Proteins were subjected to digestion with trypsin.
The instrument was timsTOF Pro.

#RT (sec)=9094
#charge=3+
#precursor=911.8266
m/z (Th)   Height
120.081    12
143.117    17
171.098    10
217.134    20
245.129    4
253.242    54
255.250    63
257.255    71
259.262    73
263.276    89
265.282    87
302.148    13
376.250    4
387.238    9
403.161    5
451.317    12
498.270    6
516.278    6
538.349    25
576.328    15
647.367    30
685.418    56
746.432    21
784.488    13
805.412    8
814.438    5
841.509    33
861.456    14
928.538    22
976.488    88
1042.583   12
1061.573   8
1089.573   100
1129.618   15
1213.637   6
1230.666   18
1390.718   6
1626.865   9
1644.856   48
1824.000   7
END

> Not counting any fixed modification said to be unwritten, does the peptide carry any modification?
Yes, as follows: a TMTpro tag on the N-terminus and a TMTpro tag on K21.

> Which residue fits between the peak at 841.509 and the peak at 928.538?
Spacing 87.029 -> serine (S), residue mass 87.032.

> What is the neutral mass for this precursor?
2732.458 Da. Working: subtract the proton mass 1.00728 from the m/z, then multiply by 3.

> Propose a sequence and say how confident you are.
[+304.2071]-AAEAVDDIPFGITSNSGVFSK[+304.2071]
Confidence: 99%

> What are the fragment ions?
1089.57 (b8), 976.49 (b7), 685.42 (y3), 841.51 (y5), 647.37 (b4), 538.35 (y2), 928.54 (y6), 746.43 (b5), 217.13 (internal-PF-CO), 1230.67 (y9), 576.33 (b3), 1129.62 (y8), 861.46 (b6), 302.15 (internal-PFG), 784.49 (y4), 120.08 (imm F), 451.32 (y1), 1042.58 (y7), 1626.87 (y13-H2O), 1061.57 (a8), 1213.64 (y9-NH3), 516.28 (internal-PFGIT), 1390.72 (b11), 814.44 (y13-NH3^2), 245.13 (internal-PF), 376.25 (b1)